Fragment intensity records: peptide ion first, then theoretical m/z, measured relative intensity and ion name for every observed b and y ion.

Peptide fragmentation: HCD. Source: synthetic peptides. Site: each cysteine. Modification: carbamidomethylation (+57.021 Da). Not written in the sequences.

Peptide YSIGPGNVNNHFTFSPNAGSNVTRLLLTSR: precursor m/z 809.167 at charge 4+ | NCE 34
175.119 12 y1
251.103 48 b2
262.151 2 y2
363.199 2 y3
421.208 7 b4
476.283 2 y4
533.637 10 y15^3+
586.859 2 y10^2+
630.375 2 y11^2+
658.886 11 y12^2+
694.404 11 y13^2+
740.062 3 y20^3+
751.426 9 y14^2+
778.077 2 y21^3+
788.394 2 b8
799.952 42 y15^2+
816.091 5 y22^3+
843.468 26 y16^2+
849.114 4 y23^3+
887.128 4 y24^3+
906.135 8 y25^3+
917.003 21 y17^2+
938.486 36 y26^3+
957.493 47 y27^3+
957.823 100 b27^3+
967.526 34 y18^2+
995.188 5 y28^3+
1024.199 3 y29^3+
1041.061 28 y19^2+
1109.590 10 y20^2+
1166.611 8 y21^2+
1223.633 10 y22^2+

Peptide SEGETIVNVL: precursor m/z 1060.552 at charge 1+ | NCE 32
217.082 41 b2
231.170 17 y2
274.103 45 b3
345.213 8 y3
403.146 79 b4
444.282 5 y4
504.194 100 b5
617.278 95 b6
716.346 47 b7
830.389 32 b8
929.457 54 b9

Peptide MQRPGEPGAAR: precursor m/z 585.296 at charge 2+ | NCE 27
175.119 31 y1
260.106 12 b2
416.207 48 b3
455.746 6 y9^2+
462.721 7 b9^2+
471.267 100 y5
498.240 5 b10^2+
519.776 5 y10^2+
699.324 99 b6
754.384 81 y8
924.436 8 b9
995.473 25 b10

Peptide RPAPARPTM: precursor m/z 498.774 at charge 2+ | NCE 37
150.058 8 y1
211.629 1 b4^2+
247.148 1 b5^2+
251.106 12 y2
254.161 11 b2
325.198 54 b3
336.679 13 y6^2+
348.159 22 y3
373.725 2 b7^2+
420.723 8 y8^2+
422.251 2 b4
424.248 13 b8^2+
493.288 28 b5
504.260 3 y4
575.297 4 y5
649.389 3 b6
672.350 47 y6
743.387 21 y7
840.440 100 y8

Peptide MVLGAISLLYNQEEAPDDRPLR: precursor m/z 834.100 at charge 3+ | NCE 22
175.119 6 y1
231.116 86 b2
344.200 22 b3
401.222 11 b4
472.259 26 b5
585.343 17 b6
599.297 6 y10^2+
672.375 6 b7
720.347 19 y12^2+
801.879 45 y13^2+
858.421 42 y14^2+
914.963 26 y15^2+
958.479 100 y16^2+
1015.021 65 y17^2+
1050.540 16 y18^2+
1079.050 80 y19^2+
1135.592 93 y20^2+
1185.127 11 y21^2+

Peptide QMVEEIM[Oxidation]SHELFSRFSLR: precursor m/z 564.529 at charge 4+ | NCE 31
175.119 49 y1
260.106 14 b2
359.175 4 b3
375.235 4 y3
431.235 25 y10^3+
456.756 6 y7^2+
460.246 7 y11^3+
509.258 40 y12^3+
513.298 23 y8^2+
546.952 55 y13^3+
577.819 51 y9^2+
589.966 42 y14^3+
632.981 51 y15^3+
646.349 53 y10^2+
666.003 31 y16^3+
689.865 100 y11^2+
763.383 57 y12^2+
819.925 21 y13^2+
884.446 35 y14^2+
948.967 18 y15^2+

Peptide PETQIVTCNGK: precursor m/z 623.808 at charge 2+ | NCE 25
147.113 21 y1
204.134 13 y2
227.103 95 b2
328.150 58 b3
456.209 46 b4
478.208 25 y4
569.293 63 b5
575.282 13 y10^2+
579.255 74 y5
668.361 40 b6
678.324 100 y6
791.408 55 y7
919.467 46 y8
1020.514 93 y9
1149.557 22 y10

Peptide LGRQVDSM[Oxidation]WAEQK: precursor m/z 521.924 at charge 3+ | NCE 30
147.113 16 y1
171.113 3 b2
275.171 23 y2
277.674 3 b5^2+
327.214 5 b3
331.169 3 y5^2+
335.188 19 b6^2+
378.704 10 b7^2+
404.214 14 y3
404.687 6 y6^2+
448.203 5 y7^2+
452.221 7 b8^2+
455.272 8 b4
475.251 66 y4
505.716 2 y8^2+
545.261 5 b9^2+
554.341 16 b5
580.779 3 b10^2+
645.301 4 b11^2+
661.330 100 y5
669.368 51 b6
709.330 2 b12^2+
725.841 23 y12^2+
756.400 26 b7
808.366 10 y6
895.398 12 y7
903.435 30 b8
1010.425 5 y8

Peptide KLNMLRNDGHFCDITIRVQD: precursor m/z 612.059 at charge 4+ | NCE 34
134.045 22 y1
242.186 8 b2
262.103 8 y2
329.180 1 b8^3+
356.229 2 b3
361.172 3 y3
366.206 2 y6^2+
378.731 1 b6^2+
393.873 8 b10^3+
442.896 3 b11^3+
487.570 4 y12^3+
493.266 5 b8^2+
496.240 8 b12^3+
517.273 23 y4
521.777 8 b9^2+
534.582 47 b13^3+
560.277 3 y9^2+
590.306 49 b10^2+
605.959 2 b15^3+
630.357 39 y5
653.655 1 y16^3+
663.840 14 b11^2+
695.688 5 b17^3+
697.335 3 y17^3+
702.340 3 y11^2+
728.710 3 b18^3+
730.851 4 y12^2+
731.405 100 y6
735.349 19 y18^3+
743.856 3 b12^2+
773.044 23 y19^3+
801.369 27 b13^2+
844.489 27 y7
857.911 2 b14^2+
923.437 2 y15^2+
959.516 26 y8
985.525 2 b8
1042.546 3 b9
1102.520 3 y18^2+
1119.546 15 y9
1266.615 2 y10